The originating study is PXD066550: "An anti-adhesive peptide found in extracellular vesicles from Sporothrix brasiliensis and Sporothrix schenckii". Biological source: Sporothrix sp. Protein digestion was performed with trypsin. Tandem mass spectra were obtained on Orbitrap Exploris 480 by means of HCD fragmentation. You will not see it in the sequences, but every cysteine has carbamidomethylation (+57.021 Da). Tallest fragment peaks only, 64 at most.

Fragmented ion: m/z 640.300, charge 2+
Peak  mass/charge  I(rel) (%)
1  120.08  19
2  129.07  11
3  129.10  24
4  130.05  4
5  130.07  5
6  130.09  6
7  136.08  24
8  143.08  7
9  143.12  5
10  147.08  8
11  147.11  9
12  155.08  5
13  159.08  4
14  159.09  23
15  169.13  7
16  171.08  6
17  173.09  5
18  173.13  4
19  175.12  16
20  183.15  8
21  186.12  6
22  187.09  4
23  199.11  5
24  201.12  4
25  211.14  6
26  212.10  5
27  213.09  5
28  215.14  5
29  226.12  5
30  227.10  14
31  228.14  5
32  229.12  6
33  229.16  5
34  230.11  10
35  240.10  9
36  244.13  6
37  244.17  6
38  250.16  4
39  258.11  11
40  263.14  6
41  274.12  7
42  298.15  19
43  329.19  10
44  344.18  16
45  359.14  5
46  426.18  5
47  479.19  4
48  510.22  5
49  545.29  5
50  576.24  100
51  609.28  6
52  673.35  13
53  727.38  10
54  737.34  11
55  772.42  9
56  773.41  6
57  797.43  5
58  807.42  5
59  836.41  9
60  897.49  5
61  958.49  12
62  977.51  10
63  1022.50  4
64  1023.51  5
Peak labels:
- 175.12: y1
- 510.22: y4
- 609.28: y5
- 737.34: y6
- 836.41: y7
- 1022.50: y8
- 258.11: b2
- 545.29: y5-CH4SO
- 673.35: y6-CH4SO
- 958.49: y8-CH4SO
- 240.10: b2-H2O
- 426.18: b3-H2O
- 230.11: a2
- 159.09: imm W
- 1023.51: y8 iso1
Call: EQWVQVM(+15.99)MGR
Probability correct: 50%
Runners-up: EQWVQVMM(+15.99)GR (45%)
These differ only in where the modification sits.
Measured neutral mass: 1278.585 Da